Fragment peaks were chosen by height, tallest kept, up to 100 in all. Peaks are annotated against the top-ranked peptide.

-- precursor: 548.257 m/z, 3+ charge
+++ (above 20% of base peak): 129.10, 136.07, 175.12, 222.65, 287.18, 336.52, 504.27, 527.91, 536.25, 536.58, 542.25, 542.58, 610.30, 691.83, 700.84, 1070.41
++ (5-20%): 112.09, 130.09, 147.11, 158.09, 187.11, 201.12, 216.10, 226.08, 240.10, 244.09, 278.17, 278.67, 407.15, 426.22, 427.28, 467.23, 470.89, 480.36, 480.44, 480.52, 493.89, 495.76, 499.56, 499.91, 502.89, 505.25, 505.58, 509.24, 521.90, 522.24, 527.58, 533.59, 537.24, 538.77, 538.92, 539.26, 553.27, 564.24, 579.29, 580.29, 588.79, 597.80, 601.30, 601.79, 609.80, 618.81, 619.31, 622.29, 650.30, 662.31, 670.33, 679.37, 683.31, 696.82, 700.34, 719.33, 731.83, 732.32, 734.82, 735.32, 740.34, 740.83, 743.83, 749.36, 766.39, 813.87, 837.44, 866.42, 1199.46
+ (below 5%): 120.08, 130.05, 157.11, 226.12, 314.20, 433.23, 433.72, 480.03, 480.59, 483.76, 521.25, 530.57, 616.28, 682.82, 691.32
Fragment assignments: R-17 immonium 112.09 | b1 130.05 | Y immonium 136.07 | y1-18 157.11 | y1-17 158.09 | y1 175.12 | a2 216.10 | y3^2+ 222.65 | b2-18 226.08 | b2 244.09 | y4-18^2+ 278.17 | y4^2+ 287.18 | y2-17 314.20 | b3 407.15 | y6^2+ 426.22 | y3-17 427.28 | y10^3+ 467.23 | y7-17^2+ 495.76 | y7^2+ 504.27 | precursor-18^3+ 542.25 | precursor-17^3+ 542.58 | y8-17^2+ 553.27 | int RYDE 564.24 | y9-18^2+ 609.80 | y9-17^2+ 610.30 | y9^2+ 618.81 | y9^2+ 13C 619.31 | y10-18^2+ 691.32 | y10-17^2+ 691.83 | y10^2+ 700.34 | b11^2+ 734.82 | b8 1070.41 | b9 1199.46
Possible sequences:
* (fo)-TNYNDRYDEIRR	0.75
* T(fo)NYNDRYDEIRR	0.10
Protein's organism: Homo sapiens
Measured neutral mass: 1641.749 Da

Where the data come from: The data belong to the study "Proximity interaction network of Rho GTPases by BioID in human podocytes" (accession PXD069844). The origin of the sample is Homo sapiens. Sample conditions: material: immortalized podocytes, streptavidin pulldown; treatment: BioID bait Cdc42; genotype: wild type. Proteolytic enzyme: trypsin. Acquisition instrument: Orbitrap Fusion.